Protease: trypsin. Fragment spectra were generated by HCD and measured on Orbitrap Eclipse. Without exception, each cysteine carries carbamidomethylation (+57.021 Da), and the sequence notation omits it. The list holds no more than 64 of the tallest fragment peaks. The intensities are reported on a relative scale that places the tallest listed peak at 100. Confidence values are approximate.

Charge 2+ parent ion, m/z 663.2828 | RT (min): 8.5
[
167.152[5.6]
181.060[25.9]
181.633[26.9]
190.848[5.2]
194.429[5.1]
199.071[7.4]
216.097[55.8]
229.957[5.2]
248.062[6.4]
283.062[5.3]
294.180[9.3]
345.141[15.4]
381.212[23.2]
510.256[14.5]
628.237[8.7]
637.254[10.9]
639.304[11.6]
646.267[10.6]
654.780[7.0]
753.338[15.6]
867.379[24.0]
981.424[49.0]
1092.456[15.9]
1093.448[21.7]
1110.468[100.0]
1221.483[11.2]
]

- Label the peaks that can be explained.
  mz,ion
294.18,y2 +FK
381.21,y3 +S
510.26,y4 +E
753.34,y6 +NE
867.38,y7 +N
981.42,y8 +N
1110.47,y9 +E
216.10,b2 +SQ
345.14,b3 +E
1092.46,y9-H2O
1093.45,y9-NH3
199.07,b2-NH3

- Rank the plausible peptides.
  SQENNNEESFK
Estimated probability: 99%
Runners-up: none

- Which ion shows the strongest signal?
  m/z 1110.468 is y9: the last 9 residues (ENNNEESFK), charge 1+.

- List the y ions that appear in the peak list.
  y2, y3, y4, y6, y7, y8 and y9.

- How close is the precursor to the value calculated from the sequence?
  Theory gives m/z 663.2838; the error is then -1.6 ppm.

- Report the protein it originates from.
  Transcription initiation factor TFIID subunit 3 (TAF3, Q12297), residues 291 to 301.